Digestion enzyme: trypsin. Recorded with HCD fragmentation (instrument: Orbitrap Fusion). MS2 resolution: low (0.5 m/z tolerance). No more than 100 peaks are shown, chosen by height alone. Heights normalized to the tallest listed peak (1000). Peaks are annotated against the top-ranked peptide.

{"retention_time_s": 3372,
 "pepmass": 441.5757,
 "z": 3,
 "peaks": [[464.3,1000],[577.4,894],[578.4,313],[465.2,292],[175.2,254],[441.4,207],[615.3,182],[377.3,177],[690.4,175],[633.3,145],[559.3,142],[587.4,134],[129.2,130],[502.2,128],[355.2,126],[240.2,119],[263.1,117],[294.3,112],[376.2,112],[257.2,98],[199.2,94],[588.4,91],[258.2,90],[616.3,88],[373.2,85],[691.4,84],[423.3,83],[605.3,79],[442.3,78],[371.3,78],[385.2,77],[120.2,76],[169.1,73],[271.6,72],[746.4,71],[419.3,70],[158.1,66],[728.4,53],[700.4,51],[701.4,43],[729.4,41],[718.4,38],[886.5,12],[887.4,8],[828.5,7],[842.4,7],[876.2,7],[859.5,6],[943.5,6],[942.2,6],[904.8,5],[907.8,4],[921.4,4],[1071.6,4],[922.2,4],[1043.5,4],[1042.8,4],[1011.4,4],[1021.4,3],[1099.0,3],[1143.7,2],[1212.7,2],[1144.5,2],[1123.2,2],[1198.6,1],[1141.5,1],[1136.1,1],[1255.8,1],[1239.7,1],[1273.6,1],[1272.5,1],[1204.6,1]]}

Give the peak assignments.
  120.2 immonium F
  158.1 y_1-NH3
  175.2 y_1
  240.2 b_2-H2O
  257.2 y_2-NH3
  355.2 b_3-H2O
  373.2 b_3
  377.3 y_3
  464.3 y_4
  465.2 y_4 M+1
  502.2 b_4-H2O
  559.3 y_5-H2O
  577.4 y_5
  578.4 y_5 M+1
  605.3 a_5
  615.3 b_5-H2O
  616.3 b_5-H2O M+1
  633.3 b_5
  690.4 y_6
  691.4 y_6 M+1
  718.4 a_6
  728.4 b_6-H2O
  746.4 b_6
  859.5 b_7

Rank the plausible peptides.
EKDFIILSCVR [near certain]

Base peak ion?
The m/z 464.3 peak is y_4, meaning the last 4 residues (SCVR), charge 1+.

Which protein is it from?
Regulator of nonsense transcripts 1 (Upf1, Q9EPU0), residues 839 to 849.